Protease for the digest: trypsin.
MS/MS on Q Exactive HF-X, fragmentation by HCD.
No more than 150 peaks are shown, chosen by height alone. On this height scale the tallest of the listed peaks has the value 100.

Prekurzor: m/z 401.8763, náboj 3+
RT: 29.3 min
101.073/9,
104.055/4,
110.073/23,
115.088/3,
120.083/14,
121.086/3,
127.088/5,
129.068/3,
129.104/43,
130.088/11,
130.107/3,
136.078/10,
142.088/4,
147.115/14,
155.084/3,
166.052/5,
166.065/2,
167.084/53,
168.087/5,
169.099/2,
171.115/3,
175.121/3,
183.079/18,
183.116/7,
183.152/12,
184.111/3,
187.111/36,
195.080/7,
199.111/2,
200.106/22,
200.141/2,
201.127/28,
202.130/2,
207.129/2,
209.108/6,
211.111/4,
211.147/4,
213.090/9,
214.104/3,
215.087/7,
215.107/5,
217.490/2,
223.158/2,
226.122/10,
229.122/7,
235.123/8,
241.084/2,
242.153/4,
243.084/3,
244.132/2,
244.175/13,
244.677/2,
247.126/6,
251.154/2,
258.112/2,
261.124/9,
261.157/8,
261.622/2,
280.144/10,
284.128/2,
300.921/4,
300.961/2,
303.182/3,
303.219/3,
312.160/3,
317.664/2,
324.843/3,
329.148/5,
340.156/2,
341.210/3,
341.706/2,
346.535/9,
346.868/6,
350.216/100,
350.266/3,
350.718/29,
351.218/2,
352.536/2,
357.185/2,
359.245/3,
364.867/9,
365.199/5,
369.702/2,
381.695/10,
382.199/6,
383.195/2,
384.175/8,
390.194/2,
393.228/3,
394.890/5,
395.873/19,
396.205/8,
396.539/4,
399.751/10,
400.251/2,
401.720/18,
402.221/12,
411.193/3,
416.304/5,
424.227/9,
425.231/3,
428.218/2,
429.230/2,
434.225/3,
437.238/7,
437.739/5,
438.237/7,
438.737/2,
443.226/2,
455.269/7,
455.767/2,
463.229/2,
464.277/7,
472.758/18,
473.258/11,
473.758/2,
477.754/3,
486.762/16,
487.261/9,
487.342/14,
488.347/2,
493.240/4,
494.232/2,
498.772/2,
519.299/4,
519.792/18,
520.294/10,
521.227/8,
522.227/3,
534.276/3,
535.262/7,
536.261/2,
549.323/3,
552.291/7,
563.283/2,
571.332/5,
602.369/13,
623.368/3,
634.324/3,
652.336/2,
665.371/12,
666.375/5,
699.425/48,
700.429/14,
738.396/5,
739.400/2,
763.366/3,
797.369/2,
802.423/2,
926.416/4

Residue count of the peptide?
A total of 10 residues.

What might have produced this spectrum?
{"QMAAHLQYNK": "confident, 99%"}

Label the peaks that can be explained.
101.073 (a1); 104.055 (Imm-M); 110.073 (Imm-H); 129.104 (y1-H2O); 130.088 (y1-NH3); 130.107 (y1-H2O M+1); 136.078 (Imm-Y); 147.115 (y1); 243.084 (b2-NH3); 244.132 (y2-NH3); 261.124 (b5-H2O(2+)); 261.157 (y2); 280.144 (internal AAH); 317.664 (b6-H2O(2+)); 381.695 (b7-H2O(2+)); 382.199 (b7-H2O(2+) M+1); 384.175 (b4-H2O); 393.228 (internal AAHL); 395.873 (p-H2O(3+)); 396.205 (p-H2O(3+) M+1); 396.539 (p-H2O(3+) M+2); 424.227 (y3); 425.231 (y3 M+1); 437.238 (y7(2+)); 437.739 (y7(2+) M+1); 463.229 (b8-H2O(2+)); 472.758 (y8(2+)); 473.258 (y8(2+) M+1); 473.758 (y8(2+) M+2); 534.276 (y4-H2O); 535.262 (y4-NH3); 536.261 (y4-NH3 M+1); 552.291 (y4); 634.324 (b6-H2O); 652.336 (b6); 665.371 (y5); 666.375 (y5 M+1); 763.366 (b7-NH3)